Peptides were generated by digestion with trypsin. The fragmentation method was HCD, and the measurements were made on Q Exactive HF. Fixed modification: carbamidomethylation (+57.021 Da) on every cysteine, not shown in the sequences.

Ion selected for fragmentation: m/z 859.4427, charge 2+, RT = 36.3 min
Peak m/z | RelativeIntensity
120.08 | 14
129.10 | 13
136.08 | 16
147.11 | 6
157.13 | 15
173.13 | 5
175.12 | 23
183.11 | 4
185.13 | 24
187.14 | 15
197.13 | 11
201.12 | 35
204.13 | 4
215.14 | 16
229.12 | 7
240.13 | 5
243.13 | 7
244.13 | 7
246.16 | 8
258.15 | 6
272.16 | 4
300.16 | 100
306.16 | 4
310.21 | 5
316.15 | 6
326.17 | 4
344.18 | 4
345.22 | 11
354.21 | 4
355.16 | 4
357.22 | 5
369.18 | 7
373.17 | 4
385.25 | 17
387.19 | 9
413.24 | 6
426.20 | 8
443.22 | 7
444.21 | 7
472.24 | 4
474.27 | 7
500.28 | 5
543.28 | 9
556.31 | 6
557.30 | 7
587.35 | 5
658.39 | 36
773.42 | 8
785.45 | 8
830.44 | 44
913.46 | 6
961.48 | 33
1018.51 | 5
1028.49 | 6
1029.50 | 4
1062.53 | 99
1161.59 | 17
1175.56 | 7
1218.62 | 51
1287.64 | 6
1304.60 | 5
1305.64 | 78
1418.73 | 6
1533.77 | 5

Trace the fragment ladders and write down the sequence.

The 2+ precursor at m/z 859.4427 corresponds to a neutral mass of 1716.871 Da.

y ions read from the C-terminal end; the starting point is water plus a proton (19.018):
y1 175.12: +156.10 = R
y2 246.16: +71.04 = A
y3 345.22: +99.06 = V
y4 474.27: +129.05 = E
y5 587.35: +113.08 = L/I
y6 658.39: +71.04 = A
y7 773.42: +115.03 = D
y8 830.44: +57.02 = G
y9 961.48: +131.04 = M
y10 1062.53: +101.05 = T
y11 1161.59: +99.06 = V
y12 1218.62: +57.03 = G
y13 1305.64: +87.02 = S
y14 1418.73: +113.09 = L/I
y15 1533.77: +115.04 = D
How far from the last y ion to MH+? 184.11 = a gap (could be A + L/I, in either order)

The b series goes from the N-terminus, and its starting value is a proton (1.007):
b2 185.13: +184.12 = a gap (could be A + L/I, in either order)
b3 300.16: +115.03 = D
b4 413.24: +113.08 = L/I
b5 500.28: +87.04 = S
b6 557.30: +57.02 = G

Putting the steps together: [184.12 Da]DLSGVTMGDALEVAR. This is not a full sequence. Each L may be isoleucine.

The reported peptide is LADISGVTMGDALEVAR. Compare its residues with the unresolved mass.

Gap 184.12 -> LA (184.121)
The whole peptide comes to 1716.872 Da, against 1716.871 measured.

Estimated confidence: near certain
Ions assigned: 157.13 -> a2; 173.13 -> internal IS-CO; 175.12 -> y1; 183.11 -> internal IS-H2O; 185.13 -> b2; 201.12 -> internal IS; 215.14 -> internal LE-CO; 229.12 -> internal DI; 240.13 -> internal ISG-H2O; 243.13 -> internal LE; 244.13 -> internal SGV; 246.16 -> y2; 258.15 -> internal ISG; 272.16 -> a3; 300.16 -> b3; 316.15 -> internal DIS; 345.22 -> y3; 373.17 -> internal DISG; 385.25 -> a4; 387.19 -> internal ADIS; 413.24 -> b4; 472.24 -> y9-H2O²⁺; 474.27 -> y4; 500.28 -> b5; 557.30 -> b6; 587.35 -> y5; 658.39 -> y6; 773.42 -> y7; 830.44 -> y8; 961.48 -> y9; 1062.53 -> y10; 1161.59 -> y11; 1218.62 -> y12; 1287.64 -> y13-H2O; 1305.64 -> y13; 1418.73 -> y14; 1533.77 -> y15